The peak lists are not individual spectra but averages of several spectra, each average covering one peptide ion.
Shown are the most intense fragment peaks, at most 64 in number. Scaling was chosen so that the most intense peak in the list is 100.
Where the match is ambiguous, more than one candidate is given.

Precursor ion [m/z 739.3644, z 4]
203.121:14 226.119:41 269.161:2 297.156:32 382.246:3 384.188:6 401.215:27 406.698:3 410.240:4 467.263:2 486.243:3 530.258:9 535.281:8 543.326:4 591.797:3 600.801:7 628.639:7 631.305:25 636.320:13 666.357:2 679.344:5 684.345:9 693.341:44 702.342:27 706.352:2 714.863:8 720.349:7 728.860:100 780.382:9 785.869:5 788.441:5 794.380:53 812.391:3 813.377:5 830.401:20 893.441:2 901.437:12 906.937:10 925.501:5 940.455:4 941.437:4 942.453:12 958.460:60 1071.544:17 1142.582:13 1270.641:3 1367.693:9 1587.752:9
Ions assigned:
- 401.215: y3
- 530.258: y4
- 631.305: y5
- 702.342: y6
- 830.401: y7
- 901.437: y8
- 958.460: y9
- 1071.544: y10
- 1142.582: y11
- 1270.641: y12
- 1367.693: y13
- 684.345: y13++
- 788.441: b7
- 925.501: b8
- 535.281: b10++
- 600.801: b11++
- 636.320: b12++
- 693.341: b13++
- 728.860: b14++
- 486.243: b14+++
- 1587.752: b15
- 794.380: b15++
- 906.937: b17++
- 942.453: b18++
- 628.639: b18+++
- 384.188: y3-NH3
- 812.391: y7-H2O
- 813.377: y7-NH3
- 406.698: y7-H2O++
- 940.455: y9-H2O
- 941.437: y9-NH3
- 591.797: b11-H2O++
- 720.349: b14-NH3++
- 785.869: b15-NH3++
- 226.119: internal PQ
- 297.156: internal PQA
- 410.240: internal PQAL
- 467.263: internal PQALG
Candidate sequences: {"RLLGSFNHGSMANAMPQALGAQATEPER": "99%"}
Mods: none
Elemental formula: C124H200N40O40S2
Theoretical neutral mass: 2953.4287 Da
Source protein: Pyruvate dehydrogenase [ubiquinone] (poxB, P07003)
Protein positions: 398-425

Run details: The material is from Escherichia coli. Fragmentation technique: HCD.